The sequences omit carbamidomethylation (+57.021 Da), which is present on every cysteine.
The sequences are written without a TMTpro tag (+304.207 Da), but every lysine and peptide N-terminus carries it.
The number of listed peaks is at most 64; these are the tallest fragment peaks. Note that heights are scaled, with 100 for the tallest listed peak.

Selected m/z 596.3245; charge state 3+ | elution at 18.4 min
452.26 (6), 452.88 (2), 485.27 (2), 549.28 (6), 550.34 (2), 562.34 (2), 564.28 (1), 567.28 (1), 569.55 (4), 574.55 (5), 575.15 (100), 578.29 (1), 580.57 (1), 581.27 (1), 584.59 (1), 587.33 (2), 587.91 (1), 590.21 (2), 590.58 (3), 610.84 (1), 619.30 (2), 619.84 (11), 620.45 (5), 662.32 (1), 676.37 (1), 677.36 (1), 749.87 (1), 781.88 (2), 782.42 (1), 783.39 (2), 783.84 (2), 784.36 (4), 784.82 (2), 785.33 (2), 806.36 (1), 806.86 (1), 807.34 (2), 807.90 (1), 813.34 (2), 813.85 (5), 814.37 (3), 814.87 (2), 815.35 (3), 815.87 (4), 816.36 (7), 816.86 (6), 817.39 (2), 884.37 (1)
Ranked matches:
#1 EKQEDIM(ox)NR: high, 90%
Elemental formula: C62[13C]14H129N17[15N]4O25S
Precursor error: -1.3 ppm
Intensity explained: 9%
Source protein: Nuclear pore complex protein Nup88 (NUP88, Q99567)
Location: 631-639
Protein's organism: Homo sapiens
Residues whose order the peaks leave open: E1-E4, I6-R9
Peak assignments: 549.28 y4, 550.34 y4+i, 562.34 b4^2, 619.84 b5^2

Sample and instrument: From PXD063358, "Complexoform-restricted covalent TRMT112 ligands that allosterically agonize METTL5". The sample material stems from Homo sapiens. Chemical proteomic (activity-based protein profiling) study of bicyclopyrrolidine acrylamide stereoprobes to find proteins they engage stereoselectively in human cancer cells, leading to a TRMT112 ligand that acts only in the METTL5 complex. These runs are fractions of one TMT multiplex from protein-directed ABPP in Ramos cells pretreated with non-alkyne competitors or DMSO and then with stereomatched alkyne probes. Conditions of this sample: strain: Ramos; material: cells; extract: streptavidin enrichment of probe-labelled proteins (protein-directed ABPP); method: TMT multiplex, MS3, Orbitrap; multiplexed conditions: DMSO or competitors FWG-1A, FWG-1B, FWG-2A, FWG-2B (50 µM, 3 h) followed by alkyne probes FWG-3A, FWG-3B, FWG-4A, FWG-4B (10 µM, 1 h); fraction: 05. The sample was digested using trypsin. Peptide fragmentation: CID. Fragment masses are of low resolution, good to about 0.5 m/z.